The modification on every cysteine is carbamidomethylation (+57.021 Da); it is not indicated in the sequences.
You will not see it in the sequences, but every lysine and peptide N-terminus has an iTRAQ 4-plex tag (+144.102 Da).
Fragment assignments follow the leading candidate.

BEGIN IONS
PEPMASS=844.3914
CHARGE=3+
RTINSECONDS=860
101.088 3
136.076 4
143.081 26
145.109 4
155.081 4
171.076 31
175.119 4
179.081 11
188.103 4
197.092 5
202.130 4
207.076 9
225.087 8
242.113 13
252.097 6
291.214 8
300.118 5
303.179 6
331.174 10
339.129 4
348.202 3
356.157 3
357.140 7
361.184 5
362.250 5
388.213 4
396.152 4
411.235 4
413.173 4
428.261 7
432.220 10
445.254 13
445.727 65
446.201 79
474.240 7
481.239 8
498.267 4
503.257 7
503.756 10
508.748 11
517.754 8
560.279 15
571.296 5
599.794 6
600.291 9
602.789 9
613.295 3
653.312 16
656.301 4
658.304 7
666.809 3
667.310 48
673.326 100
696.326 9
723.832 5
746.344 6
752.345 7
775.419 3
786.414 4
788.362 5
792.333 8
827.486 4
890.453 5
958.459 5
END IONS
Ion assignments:
m/z 143.08: int. AA
m/z 145.11: whole tag
m/z 171.08: int. P[Oxidation]G
m/z 175.12: y1
m/z 202.13: b1
m/z 242.11: int. P[Oxidation]GA
m/z 300.12: int. P[Oxidation]GE
m/z 303.18: a2
m/z 331.17: b2
m/z 356.16: int. P[Oxidation]GAN
m/z 357.14: int. GEP[Oxidation]G
m/z 361.18: y3
m/z 388.21: b5²⁺
m/z 432.22: y4
m/z 445.25: int. DGK
m/z 445.73: b6²⁺
m/z 446.20: b3
m/z 474.24: b7²⁺
m/z 503.26: y5
m/z 508.75: b8-H2O²⁺
m/z 517.75: b8²⁺
m/z 560.28: y6
m/z 599.79: y13²⁺
m/z 602.79: b10²⁺
m/z 656.30: y7-NH3
m/z 658.30: b11-H2O²⁺
m/z 667.31: b11²⁺
m/z 673.33: y7
m/z 723.83: b12²⁺
m/z 752.35: b13²⁺
m/z 775.42: b5
m/z 786.41: y8
m/z 890.45: b6
First choice: GEDGKDGSP[Oxidation]GEP[Oxidation]GANGLP[Oxidation]GAAGER 0.75 / something else 0.25

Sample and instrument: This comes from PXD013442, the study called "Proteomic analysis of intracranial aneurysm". The origin of the sample is Homo sapiens. Sample details: material: brain vessel tissue; groups in itraq mix: control and three intracranial aneurysm subgroups (pooled). Cleavage enzyme: trypsin. How were the spectra acquired? On LTQ Orbitrap, using HCD.